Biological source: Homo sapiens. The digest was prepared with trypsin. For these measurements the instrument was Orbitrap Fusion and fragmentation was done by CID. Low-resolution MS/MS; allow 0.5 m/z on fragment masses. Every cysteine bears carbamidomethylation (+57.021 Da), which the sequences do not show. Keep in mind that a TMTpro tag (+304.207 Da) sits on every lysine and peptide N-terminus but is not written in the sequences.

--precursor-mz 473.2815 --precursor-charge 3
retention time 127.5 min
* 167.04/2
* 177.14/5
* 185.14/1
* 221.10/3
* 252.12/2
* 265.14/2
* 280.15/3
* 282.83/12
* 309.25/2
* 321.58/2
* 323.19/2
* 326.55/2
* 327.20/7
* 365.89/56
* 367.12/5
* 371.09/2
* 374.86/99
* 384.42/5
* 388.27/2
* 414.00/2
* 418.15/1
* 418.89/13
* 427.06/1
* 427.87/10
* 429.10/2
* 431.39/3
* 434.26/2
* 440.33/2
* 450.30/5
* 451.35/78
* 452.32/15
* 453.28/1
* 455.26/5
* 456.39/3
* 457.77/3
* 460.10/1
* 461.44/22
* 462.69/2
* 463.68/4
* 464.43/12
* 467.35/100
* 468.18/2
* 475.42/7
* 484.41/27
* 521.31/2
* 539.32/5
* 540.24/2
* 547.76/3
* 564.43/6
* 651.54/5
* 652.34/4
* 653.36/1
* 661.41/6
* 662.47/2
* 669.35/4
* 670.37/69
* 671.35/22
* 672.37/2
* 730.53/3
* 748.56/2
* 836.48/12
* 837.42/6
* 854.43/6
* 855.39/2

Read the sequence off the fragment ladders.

For precursor m/z 473.2815 and charge 3+: neutral mass 1416.823 Da.

The y series goes from the C-terminus, and its starting value is water plus a proton (19.018):
y1 451.35: +432.33 = K(+304.21)
y2 564.43: +113.08 = L/I
y3 651.54: +87.11 = S
Whole peptide (MH+) minus the last y ion: 766.29 = a gap of unknown composition

b ions, from the N-terminus, starting at a proton (1.007):
b2 539.32: +538.31 = possibly A + Y, or F + S, or H + P, or M(+15.99) + S, after taking off the terminal +304.21 (order not shown)
b3 670.37: +131.05 = M
b5 854.43: +184.06 = possibly A + L/I, or P + S (order not shown)
Step from the last b ion to MH+ less water: 545.39 = possibly K(+304.21) + L/I (order not shown)

Between the cleavages of b 670.37 and y 651.54, by the precursor mass: 96.93 = P

These singly charged ions give only part of the sequence: {538.31}MPSLK. Any L could be I.

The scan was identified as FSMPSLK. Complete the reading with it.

[+304.2071]-FS accounts for the 538.31 gap (calc. 538.308).
The whole peptide comes to 1416.830 Da, against 1416.823 measured.

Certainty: confident
Annotated peaks: p-H2O^3+ = 467.35; y4^2+ = 374.86; y1 = 451.35; b3 = 670.37; y4-H2O^2+ = 365.89; b6^2+ = 484.41; b3 13C = 671.35; b5-H2O^2+ = 418.89; b5-H2O = 836.48; y2^2+ = 282.83; b5^2+ = 427.87; y2 = 564.43; b5-H2O 13C = 837.42; b5 = 854.43; b4^2+ = 384.42; b2 = 539.32; y3 = 651.54; y4-H2O = 730.53; b5 13C = 855.39; b2-H2O = 521.31; b2 13C = 540.24